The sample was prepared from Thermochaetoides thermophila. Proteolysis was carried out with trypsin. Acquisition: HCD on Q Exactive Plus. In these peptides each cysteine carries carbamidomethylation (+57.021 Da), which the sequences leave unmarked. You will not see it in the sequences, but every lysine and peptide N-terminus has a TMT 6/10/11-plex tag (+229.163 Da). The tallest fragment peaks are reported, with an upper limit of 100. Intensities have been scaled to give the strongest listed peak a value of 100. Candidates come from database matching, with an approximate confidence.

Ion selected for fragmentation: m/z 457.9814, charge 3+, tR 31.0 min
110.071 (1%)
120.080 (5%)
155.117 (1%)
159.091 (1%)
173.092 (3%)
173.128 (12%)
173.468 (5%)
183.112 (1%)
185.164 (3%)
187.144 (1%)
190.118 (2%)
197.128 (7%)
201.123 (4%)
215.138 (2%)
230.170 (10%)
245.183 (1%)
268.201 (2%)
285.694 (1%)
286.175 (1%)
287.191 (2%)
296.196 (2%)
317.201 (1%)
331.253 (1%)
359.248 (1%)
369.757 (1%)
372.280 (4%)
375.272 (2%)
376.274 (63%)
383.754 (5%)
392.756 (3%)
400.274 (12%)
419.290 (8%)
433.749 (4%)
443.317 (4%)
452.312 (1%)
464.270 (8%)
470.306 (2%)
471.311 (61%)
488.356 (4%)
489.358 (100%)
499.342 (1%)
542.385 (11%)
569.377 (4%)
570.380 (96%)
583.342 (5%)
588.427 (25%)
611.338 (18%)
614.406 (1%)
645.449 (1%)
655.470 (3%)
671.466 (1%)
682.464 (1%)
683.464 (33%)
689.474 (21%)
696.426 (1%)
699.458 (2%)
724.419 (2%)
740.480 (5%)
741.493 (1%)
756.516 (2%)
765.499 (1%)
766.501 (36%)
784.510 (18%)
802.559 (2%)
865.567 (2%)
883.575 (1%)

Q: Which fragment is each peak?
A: y1 (376.274); y2 (489.358); y2 2+ (245.183); y3 (588.427); y4 (689.474); y5 (802.559); b1 (287.191); b2 (400.274); b3 (471.311); b4 (570.380); b5 (683.464); b6 (784.510); b7 (883.575); y1-NH3 (359.248); y4-H2O (671.466); b6-H2O (766.501); b7-H2O (865.567); a2 (372.280); a3 (443.317); a4 (542.385); a5 (655.470); a6 (756.516); int TV-CO (173.128); int TV-H2O (183.112); int LT-CO (187.144); int LT-H2O (197.128); int TV (201.123); int LT (215.138); whole tag (230.170)

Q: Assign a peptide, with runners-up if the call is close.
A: GIAVLTVLK [0.99]

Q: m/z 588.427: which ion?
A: You are looking at y3 at m/z 588.427, which corresponds to the last 3 residues (VLK), charge 1+.